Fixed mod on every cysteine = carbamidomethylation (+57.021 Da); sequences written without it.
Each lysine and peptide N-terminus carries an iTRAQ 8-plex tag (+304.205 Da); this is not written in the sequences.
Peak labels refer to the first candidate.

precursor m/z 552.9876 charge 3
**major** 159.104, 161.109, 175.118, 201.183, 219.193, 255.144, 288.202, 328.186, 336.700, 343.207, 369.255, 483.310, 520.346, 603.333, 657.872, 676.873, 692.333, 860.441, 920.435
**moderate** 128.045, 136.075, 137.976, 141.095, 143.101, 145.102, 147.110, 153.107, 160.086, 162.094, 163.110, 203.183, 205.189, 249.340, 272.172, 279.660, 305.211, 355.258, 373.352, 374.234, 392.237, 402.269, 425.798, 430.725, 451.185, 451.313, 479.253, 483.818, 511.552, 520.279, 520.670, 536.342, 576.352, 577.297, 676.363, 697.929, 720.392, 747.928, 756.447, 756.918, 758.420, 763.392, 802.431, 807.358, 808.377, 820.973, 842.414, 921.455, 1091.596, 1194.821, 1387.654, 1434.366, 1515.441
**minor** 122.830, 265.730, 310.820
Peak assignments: y1 = 175.12, y2 = 272.17, y3 = 343.21, y6 = 692.33, y7 = 807.36, y8 = 920.44, b1^2 = 369.26, b2^2 = 425.80, b3^2 = 483.31, b6^2 = 657.87, y2-17 = 255.14, Y immonium = 136.08, cleaved tag = 305.21
Call: KIDYGEAPR
Estimated probability: 0.99
Chemical formula: C60[13C]14H121N19[15N]2O21 | Precursor error: -2.8 ppm | Matched intensity: 26% | From protein: TNase-like domain-containing protein (PHATRDRAFT_50440, B7GE46) | Species: Phaeodactylum tricornutum | Measured neutral mass: 1655.941 Da

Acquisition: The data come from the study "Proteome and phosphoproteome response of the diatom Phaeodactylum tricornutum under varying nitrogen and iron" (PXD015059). The sample was sourced from Phaeodactylum tricornutum. Sample details: material: cells. The enzyme used for digestion was trypsin. Instrument: LTQ Orbitrap Velos.